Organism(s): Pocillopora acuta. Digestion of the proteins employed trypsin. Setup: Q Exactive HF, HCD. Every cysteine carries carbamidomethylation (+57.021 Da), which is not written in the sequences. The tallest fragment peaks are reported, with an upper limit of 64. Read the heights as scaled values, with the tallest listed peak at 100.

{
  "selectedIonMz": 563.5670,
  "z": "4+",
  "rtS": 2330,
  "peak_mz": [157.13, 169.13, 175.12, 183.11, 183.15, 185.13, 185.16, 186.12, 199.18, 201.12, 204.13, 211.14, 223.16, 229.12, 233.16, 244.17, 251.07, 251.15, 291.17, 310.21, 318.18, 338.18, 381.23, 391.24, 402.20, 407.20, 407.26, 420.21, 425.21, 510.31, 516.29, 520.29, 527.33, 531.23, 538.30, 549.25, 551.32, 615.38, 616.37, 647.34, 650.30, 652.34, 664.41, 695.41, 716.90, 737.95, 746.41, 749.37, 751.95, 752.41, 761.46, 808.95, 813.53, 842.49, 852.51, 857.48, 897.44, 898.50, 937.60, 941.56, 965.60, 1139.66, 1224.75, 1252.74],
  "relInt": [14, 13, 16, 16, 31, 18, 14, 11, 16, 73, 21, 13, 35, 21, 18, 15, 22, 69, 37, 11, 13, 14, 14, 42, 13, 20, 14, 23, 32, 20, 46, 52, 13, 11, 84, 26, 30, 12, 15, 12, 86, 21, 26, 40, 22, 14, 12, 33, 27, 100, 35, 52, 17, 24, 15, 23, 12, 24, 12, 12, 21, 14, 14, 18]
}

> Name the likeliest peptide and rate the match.
HLSSLPLAIRPFGIVTEESGK (secure)

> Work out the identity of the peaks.
157.13 = internal LA-CO, 183.11 = internal LS-H2O, 183.15 = internal LP-CO, 185.13 = internal LA, 186.12 = y(2)-H2O, 201.12 = internal LS, 204.13 = y(2), 211.14 = internal LP, 223.16 = a(2), 251.15 = b(2), 291.17 = y(3), 318.18 = b(6) 2+, 338.18 = b(3), 402.20 = y(4)-H2O, 407.20 = b(4)-H2O, 420.21 = y(4), 425.21 = b(4), 510.31 = a(5), 520.29 = b(5)-H2O, 538.30 = b(5), 549.25 = y(5), 650.30 = y(6), 695.41 = b(13) 2+, 716.90 = y(13) 2+, 749.37 = y(7), 751.95 = b(14) 2+, 752.41 = y(14) 2+, 808.95 = y(15) 2+, 857.48 = y(16) 2+